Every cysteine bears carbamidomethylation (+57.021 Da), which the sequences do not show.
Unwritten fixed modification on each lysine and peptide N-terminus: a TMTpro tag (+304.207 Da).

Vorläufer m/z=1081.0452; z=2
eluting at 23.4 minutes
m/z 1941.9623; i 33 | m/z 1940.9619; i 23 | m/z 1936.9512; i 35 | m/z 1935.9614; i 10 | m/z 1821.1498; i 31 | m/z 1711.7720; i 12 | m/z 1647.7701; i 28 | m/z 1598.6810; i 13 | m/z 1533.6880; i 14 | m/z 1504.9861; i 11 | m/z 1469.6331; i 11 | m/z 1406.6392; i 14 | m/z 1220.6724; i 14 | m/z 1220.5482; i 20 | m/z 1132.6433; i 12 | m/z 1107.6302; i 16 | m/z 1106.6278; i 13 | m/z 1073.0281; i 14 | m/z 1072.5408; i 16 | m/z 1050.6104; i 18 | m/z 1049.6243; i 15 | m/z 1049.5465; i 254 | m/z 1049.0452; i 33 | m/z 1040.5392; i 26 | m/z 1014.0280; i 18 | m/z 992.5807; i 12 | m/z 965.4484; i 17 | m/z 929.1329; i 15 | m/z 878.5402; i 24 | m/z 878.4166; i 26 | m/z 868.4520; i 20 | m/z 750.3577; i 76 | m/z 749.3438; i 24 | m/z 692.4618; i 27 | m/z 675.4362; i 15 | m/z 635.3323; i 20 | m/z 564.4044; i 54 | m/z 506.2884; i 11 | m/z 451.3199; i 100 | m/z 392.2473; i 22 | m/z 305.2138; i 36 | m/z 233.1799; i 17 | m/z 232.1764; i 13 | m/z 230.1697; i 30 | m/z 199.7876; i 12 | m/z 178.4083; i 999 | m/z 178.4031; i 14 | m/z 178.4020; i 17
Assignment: SNEDQSM(ox)GNWQIK - high
Formula: C79[13C]14H147N21[15N]4O31S
Matched intensity: 23%
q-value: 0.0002
Organism: Homo sapiens
Residues whose order the peaks leave open: M7-G8
Identified fragments: 305.2138 is tag ion | 392.2473 is b1 | 451.3199 is y1 | 506.2884 is b2 | 564.4044 is y2 | 635.3323 is b3 | 675.4362 is y3-17 | 692.4618 is y3 | 750.3577 is b4 | 878.4166 is b5 | 878.5402 is y4 | 965.4484 is b6 | 992.5807 is y5 | 1049.0452 is parent-64^2 | 1072.5408 is parent-17^2 | 1132.6433 is y7-64 | 1469.6331 is b10 | 1533.6880 is b11-64

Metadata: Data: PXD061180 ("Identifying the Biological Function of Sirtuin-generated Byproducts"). The analysed material came from Homo sapiens. Sample details: strain: HCT116; material: cell lysate; extract: soluble fraction after 48-58 °C heat gradient; multiplexed treatments: water control, O-acetyl-ADP-ribose, ADP-ribose, nicotinamide, NAD, AMP (1 mM each). The protease here was trypsin. Spectra were acquired by HCD fragmentation; the instrument was Orbitrap Fusion Lumos.